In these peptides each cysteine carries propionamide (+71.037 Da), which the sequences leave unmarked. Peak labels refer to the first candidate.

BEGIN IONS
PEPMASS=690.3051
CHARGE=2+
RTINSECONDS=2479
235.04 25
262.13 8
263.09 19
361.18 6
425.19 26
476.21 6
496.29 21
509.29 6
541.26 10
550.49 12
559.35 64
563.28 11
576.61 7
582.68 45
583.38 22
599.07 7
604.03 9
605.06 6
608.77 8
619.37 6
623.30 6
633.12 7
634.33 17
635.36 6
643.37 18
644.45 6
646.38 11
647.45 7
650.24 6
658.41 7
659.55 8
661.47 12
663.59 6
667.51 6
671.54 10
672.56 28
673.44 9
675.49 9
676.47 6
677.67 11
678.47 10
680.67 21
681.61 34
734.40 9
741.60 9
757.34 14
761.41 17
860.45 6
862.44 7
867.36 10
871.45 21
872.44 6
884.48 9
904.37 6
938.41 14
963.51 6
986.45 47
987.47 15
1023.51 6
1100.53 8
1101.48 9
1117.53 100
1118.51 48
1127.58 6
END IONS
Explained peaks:
y2 +SR: 262.13
y3 +Y: 425.19
y4 +A: 496.29
y5 +F: 643.37
y6 +N: 757.34
y7 +N: 871.45
y8 +D: 986.45
y9 +M: 1117.53
y9++: 559.35
y10++ +V: 608.77
b2 +YV: 263.09
b4 +MD: 509.29
b5 +N: 623.30
b7 +NF: 884.48
b7-NH3: 867.36
b8-NH3: 938.41
b9-NH3: 1101.48
a2: 235.04
b9-H2O or y9-NH3: 1100.53
p-H2O++: 681.61
y5 iso1: 644.45
y7 iso1: 872.44
y8 iso1: 987.47
Best match: YVMDNNFAYSR, probability 99%
Elemental formula: C61H86N16O19S
Calculated monoisotopic mass: 1378.5976 Da
Precursor error: -1.4 ppm
Intensity explained: 52%
Precursor neutral mass: 1378.596 Da

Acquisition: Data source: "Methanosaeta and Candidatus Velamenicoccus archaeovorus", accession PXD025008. Experimental condition: run type: fraction series; organism: Methanosaeta and Candidatus Velamenicoccus archaeovorus (enrichment culture); material: cells; medium: methanogenic medium with limonene as carbon source; extract: 10 000 S pellet (10kS cells); fraction: gel slice 10. Enzymatic digestion was performed using trypsin. Mass spectrometer LTQ Orbitrap Velos, fragmentation CID. Expect fragment mass errors of up to 0.5 m/z.